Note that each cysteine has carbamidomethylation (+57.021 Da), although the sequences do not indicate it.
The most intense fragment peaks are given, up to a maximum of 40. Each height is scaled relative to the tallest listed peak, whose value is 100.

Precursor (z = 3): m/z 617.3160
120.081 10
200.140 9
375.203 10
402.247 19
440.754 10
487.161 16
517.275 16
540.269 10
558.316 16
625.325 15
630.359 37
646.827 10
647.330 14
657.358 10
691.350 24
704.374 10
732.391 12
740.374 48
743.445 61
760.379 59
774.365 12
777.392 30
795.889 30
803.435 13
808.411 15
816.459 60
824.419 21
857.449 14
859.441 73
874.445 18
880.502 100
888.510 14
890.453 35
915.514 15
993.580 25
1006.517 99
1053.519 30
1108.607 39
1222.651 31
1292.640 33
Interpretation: LQEPCNDLHLLDLNR
Probability: 50%
Close rivals: LQEPCNDIHLLDLNR (confidence 50%)
The I/L forms fit the peaks equally well.
Measured neutral mass: 1848.926 Da
Fragment ions for the first candidate:
  402.247 y3
  440.754 y7 2+
  487.161 int. PCND
  517.275 y4
  630.359 y5
  740.374 y12 2+
  743.445 y6
  795.889 y13-H2O 2+
  880.502 y7
  993.580 y8
  1108.607 y9
  1222.651 y10
Another precursor seems to contribute: NLFVSDVFHR [z=2] - b3 375.203, y4 558.316, y6 760.379, y7 859.441, y8 1006.517

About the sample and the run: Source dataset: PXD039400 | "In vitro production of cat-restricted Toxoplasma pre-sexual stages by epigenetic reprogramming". The study's record names Homo sapiens and Toxoplasma gondii RH. Recorded for this sample: strain: RH AP2XII-1 mAID / AP2XI-2 mAID; material: infected human foreskin fibroblast cells; genotype: AP2XII-1 and AP2XI-2 conditional double knockdown (auxin-inducible degron); treatment: indole-3-acetic acid (AP2 depletion); time: 48 h; medium: DMEM with 10% fetal bovine serum. The digest was prepared with trypsin. Note that the instrument was Q Exactive HF.